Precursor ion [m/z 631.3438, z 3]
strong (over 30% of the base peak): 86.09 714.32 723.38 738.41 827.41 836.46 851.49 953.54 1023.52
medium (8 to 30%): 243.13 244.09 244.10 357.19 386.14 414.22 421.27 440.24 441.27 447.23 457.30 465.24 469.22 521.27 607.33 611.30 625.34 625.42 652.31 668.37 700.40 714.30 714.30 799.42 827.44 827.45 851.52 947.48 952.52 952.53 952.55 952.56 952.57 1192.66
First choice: LPC(+57.02)QTNIITILESYVK, fairly high, 90%
PTMs: carbamidomethylation on C3; Elemental formula: C85H142N20O26S; Calculated mass: 1891.0125 Da; Precursor mass error: -1.5 ppm; Cleavages seen: 5 of 15; Protein match: MSL complex subunit 3 (MSL3, Q8N5Y2); Protein positions: 200-215; Organism: Homo sapiens; Neutral mass: 1891.010 Da; Stretches of unproven order: L1-N6, L11-K16
Peaks accounted for:
immonium L/I: 86.09
prec-H2O+++: 625.34
b6: 714.32
y6: 738.41
b7: 827.41
y7: 851.49
y8: 952.53
b9-H2O: 1023.52

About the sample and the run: Taxonomy: Homo sapiens. Sample details: material: induced pluripotent stem cells; strain: 32R1-P32. The enzyme used for digestion was trypsin. Spectra were acquired on TripleTOF 5600.